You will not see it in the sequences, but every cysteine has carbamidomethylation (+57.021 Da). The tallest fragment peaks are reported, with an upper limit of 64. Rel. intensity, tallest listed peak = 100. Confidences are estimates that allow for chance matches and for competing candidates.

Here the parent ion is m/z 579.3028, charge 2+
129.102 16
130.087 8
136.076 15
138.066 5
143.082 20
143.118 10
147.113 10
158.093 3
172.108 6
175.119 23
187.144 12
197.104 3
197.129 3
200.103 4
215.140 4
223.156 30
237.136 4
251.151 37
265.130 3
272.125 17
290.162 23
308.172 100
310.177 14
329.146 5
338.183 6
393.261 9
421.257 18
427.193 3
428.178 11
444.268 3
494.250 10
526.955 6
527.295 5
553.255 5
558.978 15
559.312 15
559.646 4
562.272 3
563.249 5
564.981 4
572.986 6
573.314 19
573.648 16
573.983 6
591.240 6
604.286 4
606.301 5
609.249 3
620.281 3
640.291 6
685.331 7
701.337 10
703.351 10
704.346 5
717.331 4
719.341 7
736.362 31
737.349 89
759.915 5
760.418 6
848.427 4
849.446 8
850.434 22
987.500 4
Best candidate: AVHLPSGGQ[Deamidated]YK
Certainty: 95%
Mods: deamidation on Q9
Formula: C52H80N14O16
Theoretical neutral mass: 1156.5877 Da
Precursor error: +2.9 ppm
Matched intensity: 58%
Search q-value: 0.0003
Protein: Gamma-crystallin S (CRYGS, P22914)
Protein positions: 85-95
Organism: Homo sapiens
Measured neutral mass: 1156.591 Da
Order not fixed by the main ion series: A1-V2, S6-Q9
Explained peaks: {"147.113": "y1", "310.177": "y2", "640.291": "y6", "737.349": "y7", "850.434": "y8", "987.500": "y9", "494.250": "y9^2+", "308.172": "b3", "421.257": "b4", "848.427": "b9", "129.102": "y1-H2O", "130.087": "y1-NH3", "719.341": "y7-H2O", "290.162": "b3-H2O", "143.118": "a2", "393.261": "a4", "223.156": "int HL-CO", "237.136": "int VH", "251.151": "int HL", "428.178": "int PSGGQ[Deamidated]", "591.240": "int PSGGQ[Deamidated]Y", "136.076": "imm Y"}

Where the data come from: The sample under study is from Homo sapiens. Conditions of this sample: material: lens fiber cells; extract: urea-insoluble fraction; lens region: inner nucleus. Enzyme used for proteolysis: trypsin. Instrument used: Q Exactive. Fragmentation used: HCD.